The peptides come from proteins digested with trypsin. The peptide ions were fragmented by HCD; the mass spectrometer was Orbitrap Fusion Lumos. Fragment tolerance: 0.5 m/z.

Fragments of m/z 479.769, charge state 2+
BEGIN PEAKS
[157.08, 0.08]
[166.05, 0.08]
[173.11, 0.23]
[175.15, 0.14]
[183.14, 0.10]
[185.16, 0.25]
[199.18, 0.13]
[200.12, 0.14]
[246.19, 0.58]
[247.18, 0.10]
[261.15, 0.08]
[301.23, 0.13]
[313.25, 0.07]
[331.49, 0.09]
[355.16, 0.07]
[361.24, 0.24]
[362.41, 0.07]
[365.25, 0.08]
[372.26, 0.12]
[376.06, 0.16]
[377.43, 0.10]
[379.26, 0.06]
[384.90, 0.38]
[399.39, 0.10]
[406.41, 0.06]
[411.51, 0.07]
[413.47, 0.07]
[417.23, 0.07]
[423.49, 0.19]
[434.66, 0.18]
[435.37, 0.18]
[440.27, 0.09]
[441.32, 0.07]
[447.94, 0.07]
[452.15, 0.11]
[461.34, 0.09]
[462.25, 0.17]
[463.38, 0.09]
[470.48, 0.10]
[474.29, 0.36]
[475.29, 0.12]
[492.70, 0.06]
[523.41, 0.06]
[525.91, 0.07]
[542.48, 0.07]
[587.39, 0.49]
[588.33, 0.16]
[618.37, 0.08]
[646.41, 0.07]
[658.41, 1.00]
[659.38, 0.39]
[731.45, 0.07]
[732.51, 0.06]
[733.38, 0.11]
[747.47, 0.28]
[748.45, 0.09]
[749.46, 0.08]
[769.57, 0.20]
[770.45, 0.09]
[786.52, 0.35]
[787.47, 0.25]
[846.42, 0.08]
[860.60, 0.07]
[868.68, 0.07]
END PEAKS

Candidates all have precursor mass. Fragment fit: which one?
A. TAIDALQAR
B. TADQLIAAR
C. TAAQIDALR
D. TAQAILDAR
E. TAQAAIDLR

Selected: D, TAQAILDAR.

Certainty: very strong
Ion assignments:
y1+: 175.15
y2+: 246.19
y3+: 361.24
y4+: 474.29
y5+: 587.39
y6+: 658.41
y7+: 786.52
b2+: 173.11
b3+: 301.23
b4+: 372.26
y1-H2O+: 157.08
y7-H2O++: 384.90
b4-NH3+: 355.16
y3+ iso1: 362.41
y4+ iso1: 475.29
y5+ iso1: 588.33
y6+ iso1: 659.38